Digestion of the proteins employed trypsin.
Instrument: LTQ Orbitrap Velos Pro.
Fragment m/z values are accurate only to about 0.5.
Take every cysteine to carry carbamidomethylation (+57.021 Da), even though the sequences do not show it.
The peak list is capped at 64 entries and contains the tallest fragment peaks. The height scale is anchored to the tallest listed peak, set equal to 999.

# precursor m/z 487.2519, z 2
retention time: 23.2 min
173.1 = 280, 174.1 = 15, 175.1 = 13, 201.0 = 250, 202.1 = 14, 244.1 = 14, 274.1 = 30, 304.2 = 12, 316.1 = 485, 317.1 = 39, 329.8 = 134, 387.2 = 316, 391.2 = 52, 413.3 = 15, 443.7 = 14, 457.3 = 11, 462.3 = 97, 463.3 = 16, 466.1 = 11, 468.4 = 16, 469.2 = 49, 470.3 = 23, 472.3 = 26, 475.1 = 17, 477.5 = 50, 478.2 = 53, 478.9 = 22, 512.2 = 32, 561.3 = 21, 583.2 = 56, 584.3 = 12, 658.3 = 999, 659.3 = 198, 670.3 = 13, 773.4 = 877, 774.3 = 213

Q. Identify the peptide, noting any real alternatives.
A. SLDPVASER
Posterior probability: 99%
Next best: none

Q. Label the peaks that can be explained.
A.
304.2 → y2
391.2 → y3
462.3 → y4
561.3 → y5
658.3 → y6
329.8 → y6++
773.4 → y7
387.2 → y7++
201.0 → b2
316.1 → b3
512.2 → b5
583.2 → b6
670.3 → b7
173.1 → a2
478.2 → precursor-H2O++
463.3 → y4 iso1
584.3 → b6 iso1
659.3 → y6 iso1
774.3 → y7 iso1

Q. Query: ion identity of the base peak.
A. The identity of the m/z 658.3 peak is y6: the last 6 residues (PVASER), charge 1+.

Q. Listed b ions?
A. b2, b3, b5, b6 and b7.